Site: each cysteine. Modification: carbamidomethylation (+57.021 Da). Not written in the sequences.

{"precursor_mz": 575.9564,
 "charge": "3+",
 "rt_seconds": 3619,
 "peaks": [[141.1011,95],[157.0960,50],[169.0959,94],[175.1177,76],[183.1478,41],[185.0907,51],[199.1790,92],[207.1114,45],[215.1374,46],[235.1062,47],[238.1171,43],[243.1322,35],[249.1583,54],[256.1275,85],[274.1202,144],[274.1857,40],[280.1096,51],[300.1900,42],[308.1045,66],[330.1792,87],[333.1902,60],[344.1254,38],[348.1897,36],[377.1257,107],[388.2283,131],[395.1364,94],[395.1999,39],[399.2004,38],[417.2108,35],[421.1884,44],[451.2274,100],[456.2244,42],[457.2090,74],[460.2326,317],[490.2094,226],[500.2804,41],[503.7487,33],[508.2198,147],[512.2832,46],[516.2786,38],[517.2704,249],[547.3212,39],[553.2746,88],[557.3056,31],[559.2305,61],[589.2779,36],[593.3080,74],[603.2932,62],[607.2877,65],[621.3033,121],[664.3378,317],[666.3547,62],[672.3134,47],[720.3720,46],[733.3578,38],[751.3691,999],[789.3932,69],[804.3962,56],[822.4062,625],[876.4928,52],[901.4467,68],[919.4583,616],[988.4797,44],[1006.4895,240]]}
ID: ICFSLVSPASFENVR
ID confidence: 0.99
Alternatives: none close
Molecular formula: C77H120N20O23S
Calculated mass: 1724.8556 Da
Precursor mass error: -4.8 ppm
Matched intensity: 83%
Neutral mass: 1724.847 Da
Residues the ladder does not order: I1-C2
Fragment assignments: 175.1177 is y1+, 274.1857 is y2+, 388.2283 is y3+, 517.2704 is y4+, 664.3378 is y5+, 751.3691 is y6+, 822.4062 is y7+, 919.4583 is y8+, 460.2326 is y8++, 1006.4895 is y9+, 503.7487 is y9++, 274.1202 is b2+, 421.1884 is b3+, 508.2198 is b4+, 621.3033 is b5+, 720.3720 is b6+, 733.3578 is y6-H2O+, 804.3962 is y7-H2O+, 901.4467 is y8-H2O+, 451.2274 is y8-H2O++, 988.4797 is y9-H2O+, 490.2094 is b4-H2O+, 603.2932 is b5-H2O+, 789.3932 is b7-H2O+, 593.3080 is a5+, 141.1011 is int(PA-CO), 157.0960 is int(SP-CO), 169.0959 is int(PA), 185.0907 is int(SP), 207.1114 is int(FS-CO), 235.1062 is int(FS), 238.1171 is int(SPA-H2O), 256.1275 is int(SPA), 280.1096 is int(CF-CO), 300.1900 is int(SLV), 308.1045 is int(CF), 330.1792 is int(FSL-H2O), 348.1897 is int(FSL), 377.1257 is int(CFS-H2O), 395.1364 is int(CFS)

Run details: Taxonomy: Mus musculus. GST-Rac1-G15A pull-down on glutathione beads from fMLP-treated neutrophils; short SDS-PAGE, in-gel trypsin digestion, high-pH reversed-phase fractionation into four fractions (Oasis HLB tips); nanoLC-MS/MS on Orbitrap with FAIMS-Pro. Proteolysis: trypsin. Spectra were acquired by HCD fragmentation; the instrument was Orbitrap Fusion Lumos.